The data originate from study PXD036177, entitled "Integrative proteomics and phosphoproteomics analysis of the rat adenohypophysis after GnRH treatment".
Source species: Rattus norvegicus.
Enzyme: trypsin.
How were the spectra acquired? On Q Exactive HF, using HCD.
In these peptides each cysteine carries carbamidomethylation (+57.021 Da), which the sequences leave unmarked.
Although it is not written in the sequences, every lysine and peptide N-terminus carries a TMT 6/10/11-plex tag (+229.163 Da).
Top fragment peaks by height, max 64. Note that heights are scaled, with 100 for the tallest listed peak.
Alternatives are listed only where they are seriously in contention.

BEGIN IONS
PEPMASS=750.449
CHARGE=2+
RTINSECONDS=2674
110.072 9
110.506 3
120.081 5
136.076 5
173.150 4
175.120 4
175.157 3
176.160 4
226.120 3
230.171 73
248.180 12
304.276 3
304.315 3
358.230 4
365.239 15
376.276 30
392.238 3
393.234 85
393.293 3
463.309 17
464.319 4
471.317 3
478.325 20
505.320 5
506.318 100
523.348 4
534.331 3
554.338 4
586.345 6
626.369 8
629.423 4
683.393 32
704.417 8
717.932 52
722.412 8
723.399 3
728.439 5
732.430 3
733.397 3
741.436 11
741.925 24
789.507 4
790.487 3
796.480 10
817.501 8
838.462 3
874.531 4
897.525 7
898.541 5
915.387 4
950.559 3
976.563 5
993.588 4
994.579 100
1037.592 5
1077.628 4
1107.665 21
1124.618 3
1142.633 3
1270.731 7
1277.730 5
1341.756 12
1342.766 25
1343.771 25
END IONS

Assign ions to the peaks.
136.076  Y immonium
230.171  cleaved tag
365.239  a_1+
376.276  y_1+
393.234  b_1+
463.309  y_2+
478.325  a_2+
506.318  b_2+
554.338  y_8++
626.369  y_3+
683.393  y_4+
704.417  b_4+
741.436  prec-H2O++
741.925  prec-NH3++
789.507  a_5+
796.480  y_5+
817.501  b_5+
874.531  b_6+
897.525  y_6+
976.563  y_7-H2O+
994.579  y_7+
1037.592  b_7+
1107.665  y_8+
1124.618  b_8+

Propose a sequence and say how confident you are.
1) YLPTLGYSK [0.99]

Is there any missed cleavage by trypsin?
It has none.

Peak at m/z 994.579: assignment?
The ion y_7+ gives the peak at m/z 994.579; it corresponds to the last 7 residues (PTLGYSK), charge 1+.

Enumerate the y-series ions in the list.
y1, y2, y3, y4, y5, y6, y7 and y8.